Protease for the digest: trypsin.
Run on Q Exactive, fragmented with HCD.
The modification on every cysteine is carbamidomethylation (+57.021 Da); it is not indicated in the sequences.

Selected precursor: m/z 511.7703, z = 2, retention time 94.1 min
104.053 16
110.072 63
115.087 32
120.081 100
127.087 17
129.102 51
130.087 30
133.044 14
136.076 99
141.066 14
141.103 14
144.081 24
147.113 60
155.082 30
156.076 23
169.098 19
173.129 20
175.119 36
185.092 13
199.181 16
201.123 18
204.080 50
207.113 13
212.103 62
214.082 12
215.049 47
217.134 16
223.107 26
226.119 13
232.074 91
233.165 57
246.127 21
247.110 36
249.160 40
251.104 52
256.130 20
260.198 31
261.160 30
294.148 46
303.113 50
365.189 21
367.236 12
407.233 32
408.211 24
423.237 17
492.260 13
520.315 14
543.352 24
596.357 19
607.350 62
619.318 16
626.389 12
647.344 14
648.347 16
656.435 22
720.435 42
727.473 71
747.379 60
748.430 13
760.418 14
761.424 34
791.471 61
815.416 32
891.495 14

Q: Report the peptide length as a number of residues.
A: Number of residues: 9.

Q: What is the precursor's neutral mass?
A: 1021.526 Da = 2 × (m/z − 1.00728).

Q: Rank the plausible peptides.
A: ACAISILM[Oxidation]K [confident]

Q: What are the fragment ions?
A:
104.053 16 imm. M
110.072 63 unknown
115.087 32 unknown
120.081 100 unknown
127.087 17 unknown
129.102 51 y1-H2O
130.087 30 y1-NH3
133.044 14 imm. C(cam)
136.076 99 unknown
141.066 14 unknown
141.103 14 unknown
144.081 24 unknown
147.113 60 y1
155.082 30 unknown
156.076 23 unknown
169.098 19 unknown
173.129 20 unknown
175.119 36 unknown
185.092 13 unknown
199.181 16 unknown
201.123 18 unknown
204.080 50 a2
207.113 13 unknown
212.103 62 unknown
214.082 12 unknown
215.049 47 unknown
217.134 16 unknown
223.107 26 unknown
226.119 13 unknown
232.074 91 b2
233.165 57 unknown
246.127 21 unknown
247.110 36 unknown
249.160 40 unknown
251.104 52 unknown
256.130 20 unknown
260.198 31 unknown
261.160 30 unknown
294.148 46 y2
303.113 50 b3
365.189 21 unknown
367.236 12 unknown
407.233 32 y3
408.211 24 unknown
423.237 17 unknown
492.260 13 unknown
520.315 14 y4
543.352 24 y5-CH4SO
596.357 19 unknown
607.350 62 y5
619.318 16 unknown
626.389 12 unknown
647.344 14 unknown
648.347 16 unknown
656.435 22 y6-CH4SO
720.435 42 y6
727.473 71 y7-CH4SO
747.379 60 unknown
748.430 13 unknown
760.418 14 unknown
761.424 34 unknown
791.471 61 y7
815.416 32 unknown
891.495 14 unknown

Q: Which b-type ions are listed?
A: b2 and b3.

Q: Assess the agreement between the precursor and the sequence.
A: Theory gives m/z 511.7723; the error is then -3.9 ppm.